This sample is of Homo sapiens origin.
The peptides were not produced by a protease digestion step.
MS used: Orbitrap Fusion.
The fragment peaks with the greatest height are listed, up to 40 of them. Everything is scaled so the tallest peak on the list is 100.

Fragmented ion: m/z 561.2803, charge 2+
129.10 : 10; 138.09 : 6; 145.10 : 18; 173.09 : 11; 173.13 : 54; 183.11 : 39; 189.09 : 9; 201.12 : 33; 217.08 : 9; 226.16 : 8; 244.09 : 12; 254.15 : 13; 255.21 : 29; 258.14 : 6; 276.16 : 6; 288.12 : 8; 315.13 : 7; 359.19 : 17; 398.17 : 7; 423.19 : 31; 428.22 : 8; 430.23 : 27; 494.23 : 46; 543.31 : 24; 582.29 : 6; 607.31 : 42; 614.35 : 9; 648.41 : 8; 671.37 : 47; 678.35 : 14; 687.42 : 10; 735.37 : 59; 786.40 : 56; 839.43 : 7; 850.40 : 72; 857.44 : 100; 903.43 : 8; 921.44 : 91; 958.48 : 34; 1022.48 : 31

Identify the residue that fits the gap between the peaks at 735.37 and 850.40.
For a gap of 115.03, the match is aspartate (D), with residue mass 115.03.

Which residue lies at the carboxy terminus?
Lysine, K.

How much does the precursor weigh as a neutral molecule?
From (m/z − 1.00728) × 2 we get 1120.546 Da.

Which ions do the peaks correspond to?
  276.16 y2 +EK
  423.19 y3 +M(ox)
  494.23 y4 +A
  607.31 y5 +L
  678.35 y6 +A
  735.37 y7 +G
  850.40 y8 +D
  921.44 y9 +A
  1022.48 y10 +T
  201.12 b2 +VT
  129.10 y1-H2O
  258.14 y2-H2O
  359.19 y3-CH4SO
  430.23 y4-CH4SO
  543.31 y5-CH4SO
  614.35 y6-CH4SO
  671.37 y7-CH4SO
  786.40 y8-CH4SO
  857.44 y9-CH4SO
  903.43 y9-H2O
  958.48 y10-CH4SO
  183.11 b2-H2O
  254.15 b3-H2O
  173.13 a2
  145.10 internal TA-CO
  173.09 internal TA
  244.09 internal ADG
  288.12 internal TAD
  315.13 internal ADGA

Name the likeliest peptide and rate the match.
VTADGALAM(ox)EK 0.99